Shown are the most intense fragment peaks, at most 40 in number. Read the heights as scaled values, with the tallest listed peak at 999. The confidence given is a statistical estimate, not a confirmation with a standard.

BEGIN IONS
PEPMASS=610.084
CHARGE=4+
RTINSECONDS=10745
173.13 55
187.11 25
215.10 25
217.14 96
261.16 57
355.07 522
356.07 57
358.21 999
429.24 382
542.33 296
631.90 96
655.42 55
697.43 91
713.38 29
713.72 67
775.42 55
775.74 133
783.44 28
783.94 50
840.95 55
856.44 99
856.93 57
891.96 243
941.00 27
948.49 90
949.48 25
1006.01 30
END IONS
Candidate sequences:
1. ISVKEAEDGDMLRPGLALLAPGGK [near certain, 99%]
Chemical formula: C106H181N29O34S
Bond coverage: 13 of 23
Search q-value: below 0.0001
From protein: Protein-glutamate methylesterase/protein-glutamine glutaminase of group 1 operon (cheB1, Q88EW5)
Position in protein: 240-263
Species: Pseudomonas putida
Fragment assignments:
  173.13 a2
  187.11 y2-17
  261.16 y3
  358.21 y4
  429.24 y5
  542.33 y6
  631.90 y13(2+)
  655.42 y7
  697.43 y14(2+)
  713.38 y21(3+)
  713.72 y21(3+) 13C
  775.42 y23(3+)
  783.44 y16(2+)
  783.94 y16(2+) 13C
  840.95 y17(2+)
  856.44 b16(2+)
  891.96 b17(2+)
  941.00 y19(2+)
  948.49 b18(2+)

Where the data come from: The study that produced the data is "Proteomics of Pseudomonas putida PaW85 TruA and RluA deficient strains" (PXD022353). The sample is from Pseudomonas putida KT2440. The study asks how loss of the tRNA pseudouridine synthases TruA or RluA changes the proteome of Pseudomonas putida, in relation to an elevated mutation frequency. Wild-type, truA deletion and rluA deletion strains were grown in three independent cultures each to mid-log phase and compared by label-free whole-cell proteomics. Experimental condition: strain: PaW85 (KT2440 isogenic); material: whole cells; genotype: truA deletion; medium: M9 glucose + casamino acids; time: mid-log phase. The protease here was trypsin. Analysis was carried out on LTQ Orbitrap XL.